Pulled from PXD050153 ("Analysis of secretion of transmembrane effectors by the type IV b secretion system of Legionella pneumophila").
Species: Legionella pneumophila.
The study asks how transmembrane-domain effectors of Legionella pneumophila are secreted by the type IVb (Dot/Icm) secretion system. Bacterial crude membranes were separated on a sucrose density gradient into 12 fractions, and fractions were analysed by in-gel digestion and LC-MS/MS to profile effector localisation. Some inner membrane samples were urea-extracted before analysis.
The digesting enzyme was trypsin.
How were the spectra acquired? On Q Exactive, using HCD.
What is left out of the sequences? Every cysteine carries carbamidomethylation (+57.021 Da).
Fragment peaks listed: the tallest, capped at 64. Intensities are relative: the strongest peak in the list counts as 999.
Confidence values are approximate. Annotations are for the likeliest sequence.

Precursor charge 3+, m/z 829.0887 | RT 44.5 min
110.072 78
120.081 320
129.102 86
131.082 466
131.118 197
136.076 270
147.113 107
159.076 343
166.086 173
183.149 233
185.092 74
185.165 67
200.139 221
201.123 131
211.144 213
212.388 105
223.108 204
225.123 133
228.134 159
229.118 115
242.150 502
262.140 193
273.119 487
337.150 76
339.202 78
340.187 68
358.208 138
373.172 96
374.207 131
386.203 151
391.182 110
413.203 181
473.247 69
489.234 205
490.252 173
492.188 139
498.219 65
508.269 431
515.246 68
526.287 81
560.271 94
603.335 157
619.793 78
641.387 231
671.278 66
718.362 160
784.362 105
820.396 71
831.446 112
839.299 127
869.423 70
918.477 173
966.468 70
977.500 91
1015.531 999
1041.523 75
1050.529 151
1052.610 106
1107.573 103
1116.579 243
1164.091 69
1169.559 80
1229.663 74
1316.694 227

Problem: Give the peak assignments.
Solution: {"y1 +K": 147.113, "y2 +D": 262.140, "y3 +E": 391.182, "y4 +V": 490.252, "y5 +I": 603.335, "y6 +D": 718.362, "y7 +L": 831.446, "y8 +S": 918.477, "y9 +P": 1015.531, "y9++": 508.269, "y10 +T": 1116.579, "y11 +L": 1229.663, "y12 +S": 1316.694, "y18++": 1050.529, "y20++ +NL": 1164.091, "b2 +SA": 159.076, "b3 +N": 273.119, "b4 +L": 386.203, "b5 +E": 515.246, "b10": 1169.559, "y1-H2O": 129.102, "y3-H2O": 373.172, "y17-NH3++": 977.500, "y18-H2O++": 1041.523, "b5-NH3": 498.219, "b11-H2O++": 619.793, "a2": 131.082, "a4": 358.208, "int(PS)": 185.092, "int(NL-CO)": 200.139, "int(IS)": 201.123, "int(NL)": 228.134, "int(LD)": 229.118, "int(PSLD)": 413.203, "int(PSLDI)": 526.287, "immonium H": 110.072, "immonium F": 120.081}

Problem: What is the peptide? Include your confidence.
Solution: SANLEQFEHISLTPSLDIVEDK
Posterior probability: 99%
Lower-ranked matches: n/a